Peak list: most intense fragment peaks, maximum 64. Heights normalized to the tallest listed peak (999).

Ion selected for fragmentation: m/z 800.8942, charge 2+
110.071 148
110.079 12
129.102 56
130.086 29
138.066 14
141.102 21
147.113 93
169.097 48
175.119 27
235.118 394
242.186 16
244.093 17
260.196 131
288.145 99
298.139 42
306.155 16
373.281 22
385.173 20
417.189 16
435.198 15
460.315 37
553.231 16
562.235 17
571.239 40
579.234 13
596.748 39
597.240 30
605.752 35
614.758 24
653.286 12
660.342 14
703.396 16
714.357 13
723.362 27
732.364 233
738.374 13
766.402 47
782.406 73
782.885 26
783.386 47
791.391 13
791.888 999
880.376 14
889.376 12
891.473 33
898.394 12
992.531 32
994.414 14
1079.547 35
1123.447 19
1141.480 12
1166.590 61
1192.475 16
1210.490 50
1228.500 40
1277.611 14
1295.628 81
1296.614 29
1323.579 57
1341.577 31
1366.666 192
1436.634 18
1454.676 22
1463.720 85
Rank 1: HPAESSTSTNESILK
How sure: 99%
PTMs: none
Calculated monoisotopic mass: 1599.7740 Da
Precursor mass error: -0.1 ppm
Matched intensity: 87%
Taxon: Marchantia polymorpha
Residues the ladder does not order: S8-T9, N10-E11
Annotation:
immonium H: 110.071
y1-H2O: 129.102
y1-NH3: 130.086
int. PA-CO: 141.102
y1: 147.113
int. PA: 169.097
b2: 235.118
y2-H2O: 242.186
int. NE: 244.093
y2: 260.196
b3-H2O: 288.145
int. PAE: 298.139
b3: 306.155
y3: 373.281
int. PAES: 385.173
b4-H2O: 417.189
b4: 435.198
y4: 460.315
b11-H2O++: 562.235
b11++: 571.239
b12-H2O++: 605.752
b12++: 614.758
y6: 703.396
y14-H2O++: 723.362
y14++: 732.364
parent-H2O++: 791.888
b9-H2O: 880.376
y8: 891.473
b9: 898.394
y9: 992.531
b10-H2O: 994.414
y10: 1079.547
b11: 1141.480
y11: 1166.590
b12-H2O: 1210.490
b12: 1228.500
y12-H2O: 1277.611
y12: 1295.628
b13-H2O: 1323.579
b13: 1341.577
y13: 1366.666
b14: 1454.676
y14: 1463.720

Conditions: The sample is from Marchantia polymorpha. Recorded for this sample: run type: fraction series; material: thallus with rhizoids; pooled conditions: Tak-1, Tak-2, Mpfer-1, Mpmri-1; extract: strong cation exchange fractionation; fraction: SCX fraction 7. The digest was prepared with trypsin. How were the spectra acquired? On Q Exactive Plus, using HCD.